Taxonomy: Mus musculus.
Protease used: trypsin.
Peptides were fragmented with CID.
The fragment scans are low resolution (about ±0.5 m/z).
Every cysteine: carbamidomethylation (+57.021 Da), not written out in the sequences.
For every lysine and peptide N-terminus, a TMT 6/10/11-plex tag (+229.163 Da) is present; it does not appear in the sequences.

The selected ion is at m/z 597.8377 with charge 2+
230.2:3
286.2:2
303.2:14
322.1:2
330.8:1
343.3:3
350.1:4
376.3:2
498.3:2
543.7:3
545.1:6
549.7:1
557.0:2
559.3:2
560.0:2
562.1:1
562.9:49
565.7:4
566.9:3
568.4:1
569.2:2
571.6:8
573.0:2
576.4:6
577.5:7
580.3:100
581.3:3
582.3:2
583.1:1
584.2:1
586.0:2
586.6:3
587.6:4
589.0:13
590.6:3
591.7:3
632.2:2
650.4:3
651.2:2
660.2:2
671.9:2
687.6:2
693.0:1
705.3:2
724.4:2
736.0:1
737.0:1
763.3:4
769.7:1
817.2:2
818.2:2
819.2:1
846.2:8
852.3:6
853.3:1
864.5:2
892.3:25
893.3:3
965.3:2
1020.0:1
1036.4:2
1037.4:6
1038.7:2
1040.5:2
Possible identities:
- LGYSLEQR (95%)
PTMs: only the fixed ones; Molecular formula: C50[13C]4H88N13[15N]O16; Monoisotopic mass: 1193.6607 Da; Organism: Mus musculus; Precursor neutral mass: 1193.661 Da
Interpreted peaks:
  562.9 b3
  892.3 b6
  303.2 y2
  589.0 precursor-H2O^2
  852.3 y7
  763.3 b5
  343.3 b1
  893.3 b6 13C
  650.4 b4
  853.3 y7 13C